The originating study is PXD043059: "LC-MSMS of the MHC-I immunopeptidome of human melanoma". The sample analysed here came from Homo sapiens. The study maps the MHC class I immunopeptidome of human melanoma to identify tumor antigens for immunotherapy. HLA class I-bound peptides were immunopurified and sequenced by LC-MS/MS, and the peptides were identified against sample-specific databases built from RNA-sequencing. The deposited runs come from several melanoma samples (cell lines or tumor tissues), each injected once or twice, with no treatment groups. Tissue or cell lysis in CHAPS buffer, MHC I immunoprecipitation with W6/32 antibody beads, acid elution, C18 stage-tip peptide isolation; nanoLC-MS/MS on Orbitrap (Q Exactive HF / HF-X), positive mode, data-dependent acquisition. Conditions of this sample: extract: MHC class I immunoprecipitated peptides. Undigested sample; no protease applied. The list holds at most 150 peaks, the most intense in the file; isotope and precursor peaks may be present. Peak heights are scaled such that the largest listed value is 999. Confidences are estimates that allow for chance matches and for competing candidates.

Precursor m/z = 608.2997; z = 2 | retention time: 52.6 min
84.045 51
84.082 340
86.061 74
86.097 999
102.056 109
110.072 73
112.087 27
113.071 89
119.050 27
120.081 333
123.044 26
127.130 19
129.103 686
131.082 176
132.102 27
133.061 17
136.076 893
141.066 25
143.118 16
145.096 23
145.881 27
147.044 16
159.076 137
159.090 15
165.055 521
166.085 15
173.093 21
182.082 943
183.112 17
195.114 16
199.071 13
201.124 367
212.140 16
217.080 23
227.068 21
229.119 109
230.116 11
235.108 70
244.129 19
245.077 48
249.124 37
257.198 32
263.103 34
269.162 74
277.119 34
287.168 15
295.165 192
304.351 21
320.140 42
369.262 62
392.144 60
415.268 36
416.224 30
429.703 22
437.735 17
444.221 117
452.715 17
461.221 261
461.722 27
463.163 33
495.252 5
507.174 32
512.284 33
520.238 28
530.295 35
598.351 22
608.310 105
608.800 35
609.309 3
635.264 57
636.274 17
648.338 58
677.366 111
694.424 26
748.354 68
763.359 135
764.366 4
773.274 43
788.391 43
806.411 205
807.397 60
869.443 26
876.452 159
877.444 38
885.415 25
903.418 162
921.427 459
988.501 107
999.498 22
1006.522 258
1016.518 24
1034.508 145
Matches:
  GTKKDFEDLY [99%]
Modified residues: none
Calculated monoisotopic mass: 1214.5819 Da
Precursor error: +2.4 ppm
Matched intensity: 69%
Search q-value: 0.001
Fragment annotation:
86.097 L/I immonium
182.082 y1
136.076 Y immonium
921.427 b8
201.124 internal DL-CO
84.082 K-NH3 immonium
120.081 F immonium
461.221 b8²⁺
1006.522 a9
806.411 b7
295.165 y2
131.082 a2
903.418 b8-H2O
1034.508 b9
159.076 b2
677.366 b6
102.056 E immonium
229.119 internal DL
269.162 b3-H2O
235.108 internal DF-CO
392.144 internal DFE
84.045 E-H2O immonium
245.077 internal ED
788.391 b7-H2O
249.124 internal FE-CO
415.268 b4
530.295 b5
263.103 internal DF
277.119 internal FE
512.284 b5-H2O
257.198 internal KK
507.174 internal DFED
520.238 internal KDFE
461.722 b8²⁺ isotope
141.066 b2-H2O
1016.518 b9-H2O
217.080 internal ED-CO
227.068 internal ED-H2O
244.129 internal KD
452.715 b8-NH3²⁺
287.168 b3